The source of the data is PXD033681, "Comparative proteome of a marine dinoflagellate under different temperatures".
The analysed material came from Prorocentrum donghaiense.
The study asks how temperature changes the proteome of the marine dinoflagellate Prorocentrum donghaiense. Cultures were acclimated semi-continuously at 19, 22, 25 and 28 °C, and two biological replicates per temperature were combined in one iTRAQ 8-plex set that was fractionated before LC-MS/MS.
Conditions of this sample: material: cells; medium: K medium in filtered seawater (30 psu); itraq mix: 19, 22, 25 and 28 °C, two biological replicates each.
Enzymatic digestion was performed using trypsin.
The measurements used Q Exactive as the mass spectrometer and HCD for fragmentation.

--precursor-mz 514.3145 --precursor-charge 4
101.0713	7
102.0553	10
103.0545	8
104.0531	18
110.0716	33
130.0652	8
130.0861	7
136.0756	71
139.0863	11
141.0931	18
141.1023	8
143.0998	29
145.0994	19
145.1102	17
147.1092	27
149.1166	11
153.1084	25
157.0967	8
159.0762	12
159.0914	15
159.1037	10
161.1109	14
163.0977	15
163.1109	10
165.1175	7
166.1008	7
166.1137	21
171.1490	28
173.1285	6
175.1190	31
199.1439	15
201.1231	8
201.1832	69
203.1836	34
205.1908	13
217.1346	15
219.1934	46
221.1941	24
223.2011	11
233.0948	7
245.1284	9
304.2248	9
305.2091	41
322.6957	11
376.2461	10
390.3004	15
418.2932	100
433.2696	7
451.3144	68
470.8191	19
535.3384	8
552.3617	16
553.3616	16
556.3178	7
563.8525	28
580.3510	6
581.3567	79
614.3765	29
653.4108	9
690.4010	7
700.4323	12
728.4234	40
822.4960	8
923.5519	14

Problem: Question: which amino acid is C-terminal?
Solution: K, that is, lysine.

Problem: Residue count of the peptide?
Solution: Residues: 10.

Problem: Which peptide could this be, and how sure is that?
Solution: [iTRAQ8plex]-IYFVTGEGK[iTRAQ8plex]K[iTRAQ8plex] [99%]

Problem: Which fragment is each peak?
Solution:
451.3144  y1
470.8191  y3(2+)
535.3384  y4(2+)
563.8525  y5(2+)
614.3765  y6(2+)
418.2932  b1
581.3567  b2
728.4234  b3
390.3004  a1
553.3616  a2
700.4323  a3
102.0553  immonium E
136.0756  immonium Y
305.2091  cleaved tag

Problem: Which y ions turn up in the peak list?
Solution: y1, y3, y4, y5 and y6.

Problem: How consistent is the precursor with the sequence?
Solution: The calculated m/z comes out at 514.3158, for an error of -2.5 ppm.

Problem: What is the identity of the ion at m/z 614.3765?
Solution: Ion: y6(2+). m/z: 614.3765. Corresponds to the last 6 residues (TGEGKK), charge 2+.

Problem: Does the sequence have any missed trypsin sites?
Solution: Yes: after K9 (1 in all).